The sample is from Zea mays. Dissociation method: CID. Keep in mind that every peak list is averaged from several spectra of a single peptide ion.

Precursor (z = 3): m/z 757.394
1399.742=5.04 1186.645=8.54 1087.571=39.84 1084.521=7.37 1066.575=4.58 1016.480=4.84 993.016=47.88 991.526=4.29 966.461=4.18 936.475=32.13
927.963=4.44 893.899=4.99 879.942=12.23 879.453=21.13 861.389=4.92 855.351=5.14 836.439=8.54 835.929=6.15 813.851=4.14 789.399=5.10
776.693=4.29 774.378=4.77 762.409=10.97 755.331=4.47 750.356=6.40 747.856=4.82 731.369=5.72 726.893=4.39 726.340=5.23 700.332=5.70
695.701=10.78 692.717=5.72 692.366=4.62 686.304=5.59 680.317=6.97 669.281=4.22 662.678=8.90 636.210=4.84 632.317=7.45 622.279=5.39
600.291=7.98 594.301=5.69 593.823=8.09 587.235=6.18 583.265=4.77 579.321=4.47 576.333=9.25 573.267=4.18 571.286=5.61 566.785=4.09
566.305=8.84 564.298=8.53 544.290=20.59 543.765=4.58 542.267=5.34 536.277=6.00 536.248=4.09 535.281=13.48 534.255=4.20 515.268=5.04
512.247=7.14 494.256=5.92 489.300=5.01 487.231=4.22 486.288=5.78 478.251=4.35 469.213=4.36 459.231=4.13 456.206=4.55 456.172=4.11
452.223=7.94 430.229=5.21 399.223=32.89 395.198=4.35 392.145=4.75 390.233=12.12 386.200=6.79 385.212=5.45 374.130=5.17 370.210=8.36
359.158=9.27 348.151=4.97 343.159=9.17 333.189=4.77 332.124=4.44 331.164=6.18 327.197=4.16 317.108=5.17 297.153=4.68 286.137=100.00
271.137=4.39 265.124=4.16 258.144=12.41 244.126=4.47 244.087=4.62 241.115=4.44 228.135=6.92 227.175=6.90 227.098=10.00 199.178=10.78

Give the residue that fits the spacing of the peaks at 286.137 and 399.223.
With a residue mass of 113.084, leucine or isoleucine (L/I) matches the gap of 113.086.

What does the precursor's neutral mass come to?
Multiplying (m/z − 1.00728) by 3 gives a neutral mass of 2269.160 Da.

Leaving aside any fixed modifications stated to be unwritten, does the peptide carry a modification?
None.

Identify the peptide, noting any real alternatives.
DAVINSDGVNVVPEVWSVKDK, confident, 99%

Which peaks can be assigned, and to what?
390.233 [y3], 489.300 [y4], 576.333 [y5], 762.409 [y6], 1087.571 [y9], 544.290 [y9 2+], 1186.645 [y10], 593.823 [y10 2+], 1399.742 [y12], 835.929 [y15 2+], 879.453 [y16 2+], 936.475 [y17 2+], 993.016 [y18 2+], 286.137 [b3], 399.223 [b4], 600.291 [b6], 1084.521 [b11], 244.126 [y2-H2O], 535.281 [y9-H2O 2+], 927.963 [y17-NH3 2+], 583.265 [b6-NH3], 258.144 [a3], 227.098 [internal PE], 228.135 [internal IN], 271.137 [internal GVN], 317.108 [internal NSD], 327.197 [internal VIN], 359.158 [internal SDGV], 370.210 [internal GVNV], 374.130 [internal NSDG], 430.229 [internal SVKD], 512.247 [internal PEVW], 836.439 [y15 2+ iso1], 879.942 [y16 2+ iso1]

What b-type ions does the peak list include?
b3, b4, b6 and b11.